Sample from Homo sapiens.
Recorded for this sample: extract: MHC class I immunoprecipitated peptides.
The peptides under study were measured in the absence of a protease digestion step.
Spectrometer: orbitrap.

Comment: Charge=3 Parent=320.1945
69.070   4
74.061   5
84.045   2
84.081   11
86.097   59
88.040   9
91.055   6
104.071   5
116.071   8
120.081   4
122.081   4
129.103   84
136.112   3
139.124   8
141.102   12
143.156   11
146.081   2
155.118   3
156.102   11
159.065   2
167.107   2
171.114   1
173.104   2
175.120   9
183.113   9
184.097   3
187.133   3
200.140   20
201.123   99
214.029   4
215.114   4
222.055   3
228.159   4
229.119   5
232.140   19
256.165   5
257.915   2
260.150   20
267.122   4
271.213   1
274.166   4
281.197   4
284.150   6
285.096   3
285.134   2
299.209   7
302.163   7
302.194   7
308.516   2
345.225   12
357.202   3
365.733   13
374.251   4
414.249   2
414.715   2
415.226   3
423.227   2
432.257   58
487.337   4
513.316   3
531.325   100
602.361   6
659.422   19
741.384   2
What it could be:
* DIAKVSIGR: confident
Modified residues: none
Cleavages seen: 7 of 8
From protein: Phospholipid phosphatase 3 (PLPP3, O14495)
Organism: Homo sapiens
Neutral mass: 957.562 Da
Stretches of unproven order: D1-I2
Peak annotations:
- 84.08: immonium K-NH3
- 86.10: immonium L/I
- 88.04: a1
- 171.11: int(IG)
- 175.12: y1
- 200.14: int(AK)
- 201.12: a2
- 215.11: y2-NH3
- 229.12: b2
- 232.14: y2
- 299.21: int(AKV)
- 345.23: y3
- 365.73: y7++
- 414.25: y4-H2O
- 432.26: y4
- 513.32: y5-H2O
- 531.33: y5
- 659.42: y6